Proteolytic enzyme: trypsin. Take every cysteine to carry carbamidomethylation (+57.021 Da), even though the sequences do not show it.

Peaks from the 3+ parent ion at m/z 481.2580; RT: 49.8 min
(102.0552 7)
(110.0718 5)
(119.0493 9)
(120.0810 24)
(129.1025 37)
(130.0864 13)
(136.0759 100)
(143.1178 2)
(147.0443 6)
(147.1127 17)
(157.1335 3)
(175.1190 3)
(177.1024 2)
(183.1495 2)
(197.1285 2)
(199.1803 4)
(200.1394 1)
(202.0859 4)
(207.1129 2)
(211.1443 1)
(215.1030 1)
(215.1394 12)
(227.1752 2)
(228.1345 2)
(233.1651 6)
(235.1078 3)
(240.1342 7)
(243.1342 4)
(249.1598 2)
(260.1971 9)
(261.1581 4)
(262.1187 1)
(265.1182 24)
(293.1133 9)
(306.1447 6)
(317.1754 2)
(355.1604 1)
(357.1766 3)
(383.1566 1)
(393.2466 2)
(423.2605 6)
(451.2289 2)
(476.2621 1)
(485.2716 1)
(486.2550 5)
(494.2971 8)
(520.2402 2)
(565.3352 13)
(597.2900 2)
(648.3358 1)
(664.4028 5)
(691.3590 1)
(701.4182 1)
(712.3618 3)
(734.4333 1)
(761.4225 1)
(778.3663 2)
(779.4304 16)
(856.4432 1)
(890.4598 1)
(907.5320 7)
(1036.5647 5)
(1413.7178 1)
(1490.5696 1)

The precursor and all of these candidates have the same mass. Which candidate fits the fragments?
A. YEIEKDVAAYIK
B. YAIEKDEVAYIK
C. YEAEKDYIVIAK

A, that is, YEIEKDVAAYIK.

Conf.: confident, 99%
Fragment matches: 147.1127 = y_1 | 260.1971 = y_2 | 423.2605 = y_3 | 494.2971 = y_4 | 565.3352 = y_5 | 664.4028 = y_6 | 779.4304 = y_7 | 907.5320 = y_8 | 1036.5647 = y_9 | 293.1133 = b_2 | 778.3663 = b_6 | 648.3358 = b_11++ | 129.1025 = y_1-H2O | 130.0864 = y_1-NH3 | 761.4225 = y_7-H2O | 265.1182 = a_2 | 207.1129 = int(AY-CO) | 215.1030 = int(DV) | 215.1394 = int(EI-CO) | 235.1078 = int(AY) | 243.1342 = int(EI) | 306.1447 = int(AAY) | 357.1766 = int(DVAA) | 486.2550 = int(IEKD) | 102.0552 = imm(E) | 136.0759 = imm(Y)